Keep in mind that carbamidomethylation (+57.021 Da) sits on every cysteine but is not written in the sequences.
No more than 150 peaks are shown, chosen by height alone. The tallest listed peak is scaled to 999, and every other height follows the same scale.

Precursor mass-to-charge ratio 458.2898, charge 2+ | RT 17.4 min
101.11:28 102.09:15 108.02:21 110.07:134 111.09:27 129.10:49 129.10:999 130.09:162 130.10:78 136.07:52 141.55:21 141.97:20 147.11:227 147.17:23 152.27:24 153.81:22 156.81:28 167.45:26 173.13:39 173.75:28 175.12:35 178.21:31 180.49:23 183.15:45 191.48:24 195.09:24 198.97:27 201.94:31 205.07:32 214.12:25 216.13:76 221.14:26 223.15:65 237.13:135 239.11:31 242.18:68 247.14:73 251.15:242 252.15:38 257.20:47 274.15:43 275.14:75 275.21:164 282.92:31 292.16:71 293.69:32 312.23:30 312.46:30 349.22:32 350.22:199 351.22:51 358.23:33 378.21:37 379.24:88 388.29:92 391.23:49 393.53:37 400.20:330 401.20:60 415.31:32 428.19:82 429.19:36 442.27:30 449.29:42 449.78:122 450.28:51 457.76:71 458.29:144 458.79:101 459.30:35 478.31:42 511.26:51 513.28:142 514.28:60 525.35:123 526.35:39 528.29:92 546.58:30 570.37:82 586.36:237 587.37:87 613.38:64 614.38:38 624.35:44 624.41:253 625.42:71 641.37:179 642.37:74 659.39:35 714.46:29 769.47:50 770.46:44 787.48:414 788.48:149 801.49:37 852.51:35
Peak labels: 101.11 a1 | 110.07 imm. H | 129.10 y1-H2O | 130.09 y1-NH3 | 130.10 y1-H2O M+1 | 136.07 imm. Y | 147.11 y1 | 257.20 y2-H2O | 274.15 b2-H2O | 275.14 b2-NH3 | 275.21 y2 | 292.16 b2 | 350.22 VHL internal | 351.22 VHL internal M+1 | 379.24 HLK internal | 388.29 y3 | 391.23 b3 | 400.20 YVH internal | 401.20 YVH internal M+1 | 449.29 precursor-H2O++ | 449.78 precursor-NH3++ | 450.28 precursor-NH3++ M+1 | 458.29 precursor++ | 458.79 precursor++ M+1 | 478.31 VHLK internal | 511.26 b4-NH3 | 513.28 YVHL internal | 514.28 YVHL internal M+1 | 525.35 y4 | 526.35 y4 M+1 | 528.29 b4 | 613.38 a5 | 614.38 a5 M+1 | 624.41 y5 | 625.42 y5 M+1 | 641.37 b5 | 642.37 b5 M+1 | 769.47 b6 | 787.48 y6 | 788.48 y6 M+1
Best hit: KYVHLKK, 99%
Elemental formula: C44H74N12O9
Theoretical neutral mass: 914.5702 Da
Precursor neutral mass: 914.565 Da

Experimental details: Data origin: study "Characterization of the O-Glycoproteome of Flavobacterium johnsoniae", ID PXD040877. Sample from Flavobacterium johnsoniae UW101. Conditions of this sample: strain: UW101; material: soluble fraction; extract: SDS-PAGE gel bands, trypsin digest. The proteins underwent trypsin digestion. Instrument: Orbitrap Fusion Lumos.